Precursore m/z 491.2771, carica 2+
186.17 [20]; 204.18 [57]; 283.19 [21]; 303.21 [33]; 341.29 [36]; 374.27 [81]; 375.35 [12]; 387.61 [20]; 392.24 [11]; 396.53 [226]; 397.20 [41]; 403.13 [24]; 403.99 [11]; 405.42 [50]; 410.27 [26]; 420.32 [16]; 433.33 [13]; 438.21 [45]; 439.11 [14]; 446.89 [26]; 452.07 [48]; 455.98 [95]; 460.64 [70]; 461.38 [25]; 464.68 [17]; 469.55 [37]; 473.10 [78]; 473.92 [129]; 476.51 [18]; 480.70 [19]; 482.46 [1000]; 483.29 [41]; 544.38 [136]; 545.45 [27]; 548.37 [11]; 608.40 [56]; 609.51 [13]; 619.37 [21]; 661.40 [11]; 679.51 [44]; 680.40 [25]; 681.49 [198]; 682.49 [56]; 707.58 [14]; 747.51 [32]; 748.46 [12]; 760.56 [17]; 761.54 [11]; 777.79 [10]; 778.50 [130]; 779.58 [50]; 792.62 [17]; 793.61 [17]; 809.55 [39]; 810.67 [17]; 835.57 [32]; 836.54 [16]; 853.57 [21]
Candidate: ATQHGIAVGK
Confidence: 0.99
Modifications: none
Theoretical neutral mass: 980.5403 Da
Mass error: -0.7 ppm
Intensity explained: 69%
Bond coverage: 8 of 9
Measured neutral mass: 980.540 Da
Order not fixed by the main ion series: G5-I6
Labelled peaks: y2-H2O 186.17, y2 204.18, b3-H2O 283.19, y3 303.21, y7++ 341.29, y4 374.27, y4 iso1 375.35, y8++ 405.42, a4 410.27, b4 438.21, b4 iso1 439.11, y9++ 455.98, parent-H2O++ 482.46, y6 544.38, y6 iso1 545.45, b6 608.40, b6 iso1 609.51, b7 679.51, b7 iso1 680.40, y7 681.49, y7 iso1 682.49, b8 778.50, b8 iso1 779.58, y8 809.55, y8 iso1 810.67, b9 835.57, b9 iso1 836.54

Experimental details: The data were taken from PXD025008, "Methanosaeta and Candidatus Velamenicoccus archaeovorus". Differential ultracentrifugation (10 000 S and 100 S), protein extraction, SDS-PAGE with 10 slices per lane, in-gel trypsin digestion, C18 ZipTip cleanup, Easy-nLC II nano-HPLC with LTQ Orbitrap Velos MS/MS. The sample: run type: fraction series; organism: Methanosaeta and Candidatus Velamenicoccus archaeovorus (enrichment culture); material: cells; medium: methanogenic medium with limonene as carbon source; extract: 10 000 S pellet (10kS cells); fraction: gel slice 01. The sample was digested using trypsin. The fragmentation method was CID, and the measurements were made on LTQ Orbitrap Velos. Fragment m/z values are accurate only to about 0.5.